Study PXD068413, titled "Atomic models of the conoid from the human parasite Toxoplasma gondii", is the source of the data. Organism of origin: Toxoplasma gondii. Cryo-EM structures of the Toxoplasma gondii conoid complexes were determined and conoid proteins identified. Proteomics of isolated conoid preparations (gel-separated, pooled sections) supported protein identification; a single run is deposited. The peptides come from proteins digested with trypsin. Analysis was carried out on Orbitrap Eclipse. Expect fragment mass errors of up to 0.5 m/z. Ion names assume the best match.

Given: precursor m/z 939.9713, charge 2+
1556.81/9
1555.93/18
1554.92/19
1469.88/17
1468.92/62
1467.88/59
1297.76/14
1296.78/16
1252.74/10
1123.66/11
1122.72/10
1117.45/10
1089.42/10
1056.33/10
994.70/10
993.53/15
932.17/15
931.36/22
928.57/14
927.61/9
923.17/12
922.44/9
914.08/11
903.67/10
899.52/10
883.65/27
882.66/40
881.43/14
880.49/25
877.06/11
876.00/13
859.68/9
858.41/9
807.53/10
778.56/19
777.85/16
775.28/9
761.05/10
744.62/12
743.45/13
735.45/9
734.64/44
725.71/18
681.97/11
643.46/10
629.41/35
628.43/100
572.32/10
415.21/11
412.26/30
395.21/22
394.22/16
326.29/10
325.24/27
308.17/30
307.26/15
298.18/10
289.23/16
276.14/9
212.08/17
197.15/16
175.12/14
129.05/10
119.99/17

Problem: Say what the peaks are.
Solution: 175.12 [y1], 289.23 [y2], 628.43 [y5], 743.45 [y6], 880.49 [y7], 993.53 [y8], 1122.72 [y9], 1467.88 [y12], 734.64 [y12²⁺], 1554.92 [y13], 777.85 [y13²⁺], 212.08 [b2], 325.24 [b3], 412.26 [b4], 307.26 [b3-H2O], 308.17 [b3-NH3], 394.22 [b4-H2O], 395.21 [b4-NH3], 119.99 [immonium F], 629.41 [y5+i], 881.43 [y7+i], 994.70 [y8+i], 1468.92 [y12+i], 1555.93 [y13+i]

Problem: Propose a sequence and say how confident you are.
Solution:
- NPLSPFTELHDPIENR	99%

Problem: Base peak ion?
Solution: mz=628.43; ion=y5; description=the last 5 residues (PIENR), charge 1+

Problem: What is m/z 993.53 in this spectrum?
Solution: What appears at m/z 993.53 is y8, namely the last 8 residues (LHDPIENR), charge 1+.

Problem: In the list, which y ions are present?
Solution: y1, y2, y5, y6, y7, y8, y9, y12 and y13.

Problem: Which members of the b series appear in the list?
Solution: b2, b3 and b4.